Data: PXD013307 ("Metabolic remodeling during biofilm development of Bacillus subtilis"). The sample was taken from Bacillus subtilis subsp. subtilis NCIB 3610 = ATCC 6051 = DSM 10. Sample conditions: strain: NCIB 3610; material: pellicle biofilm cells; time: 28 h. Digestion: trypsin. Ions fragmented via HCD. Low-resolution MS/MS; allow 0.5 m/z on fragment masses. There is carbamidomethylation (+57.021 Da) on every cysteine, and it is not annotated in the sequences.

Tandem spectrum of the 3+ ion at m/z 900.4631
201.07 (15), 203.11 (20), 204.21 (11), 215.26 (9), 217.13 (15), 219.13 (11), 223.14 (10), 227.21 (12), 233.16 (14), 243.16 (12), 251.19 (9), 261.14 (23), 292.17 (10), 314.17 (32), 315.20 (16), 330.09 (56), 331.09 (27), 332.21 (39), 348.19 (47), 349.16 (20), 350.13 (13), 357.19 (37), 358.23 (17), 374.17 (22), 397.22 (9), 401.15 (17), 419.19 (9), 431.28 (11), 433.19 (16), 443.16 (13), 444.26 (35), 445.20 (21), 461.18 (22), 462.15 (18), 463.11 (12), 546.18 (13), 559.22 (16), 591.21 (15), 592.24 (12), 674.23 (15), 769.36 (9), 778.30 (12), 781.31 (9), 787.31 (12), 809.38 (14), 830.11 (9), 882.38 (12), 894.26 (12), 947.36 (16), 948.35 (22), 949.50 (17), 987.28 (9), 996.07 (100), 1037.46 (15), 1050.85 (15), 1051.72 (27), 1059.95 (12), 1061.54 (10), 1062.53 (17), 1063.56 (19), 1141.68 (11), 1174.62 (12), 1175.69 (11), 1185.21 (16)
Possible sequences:
1. TTESYQPYIIETVHHLLDQVQGK (0.99)
PTMs: none | Mass error: +2.7 ppm | Protein match: Biotin biosynthesis cytochrome P450 (bioI, P53554) | Protein positions: 104-126 | Organism: Bacillus subtilis | Neutral mass: 2698.367 Da | Order not shown by the fragments: E3-S4, Q6-P7, Y8-I9, I10-V13, H15-L16, Q21-K23
Labelled peaks: y3 332.21, y4 431.28, y5 559.22, y6 674.23, y7 787.31, y9 1037.46, y10 1174.62, y14(2+) 809.38, y16(2+) 947.36, y18(2+) 1059.95, b2 203.11, b4 419.19, y7-H2O 769.36, b4-H2O 401.15, y3-H2O or b3-H2O 314.17, y10 isotope 1175.69